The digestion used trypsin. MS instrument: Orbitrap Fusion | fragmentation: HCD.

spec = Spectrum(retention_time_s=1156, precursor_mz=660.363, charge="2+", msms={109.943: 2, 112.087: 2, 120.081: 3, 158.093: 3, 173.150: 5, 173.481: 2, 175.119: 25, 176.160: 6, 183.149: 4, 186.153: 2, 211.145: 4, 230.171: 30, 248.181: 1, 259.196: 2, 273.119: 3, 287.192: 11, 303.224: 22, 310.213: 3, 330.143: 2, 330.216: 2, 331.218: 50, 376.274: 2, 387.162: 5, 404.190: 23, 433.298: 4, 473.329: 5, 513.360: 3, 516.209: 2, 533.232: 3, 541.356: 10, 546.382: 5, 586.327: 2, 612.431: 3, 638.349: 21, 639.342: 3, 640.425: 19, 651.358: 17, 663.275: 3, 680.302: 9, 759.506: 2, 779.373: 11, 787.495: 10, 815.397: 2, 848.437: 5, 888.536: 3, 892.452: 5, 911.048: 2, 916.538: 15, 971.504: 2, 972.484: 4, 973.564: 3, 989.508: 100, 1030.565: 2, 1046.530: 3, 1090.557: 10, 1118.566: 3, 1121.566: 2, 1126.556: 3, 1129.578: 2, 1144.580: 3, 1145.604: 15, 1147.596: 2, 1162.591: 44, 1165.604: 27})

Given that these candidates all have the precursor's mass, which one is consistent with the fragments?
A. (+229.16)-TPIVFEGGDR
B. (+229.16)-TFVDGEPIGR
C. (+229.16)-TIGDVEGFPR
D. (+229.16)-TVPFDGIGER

Select A ((+229.16)-TPIVFEGGDR).

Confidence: firm
Identified fragments: y9 989.508, b1 331.218, cleaved tag 230.171, y1 175.119, y4 404.190, a1 303.224, b4 640.425, parent-H2O 2+ 651.358, b9 1145.604, b6 916.538, y7 779.373, b3 541.356, b5 787.495, y6 680.302, y4-NH3 387.162, y8 892.452, y9-NH3 972.484, int(PI) 211.145, int(PI-CO) 183.149, b7 973.564, a3 513.360, a4 612.431, int(PIV) 310.213, y2-NH3 273.119, a6 888.536, y6-NH3 663.275, y5 533.232, y1-NH3 158.093, Imm-F 120.081, y3-NH3 330.143, y5-NH3 516.209, Imm-R-NH3 112.087, y9-H2O 971.504, int(PIVFE) 586.327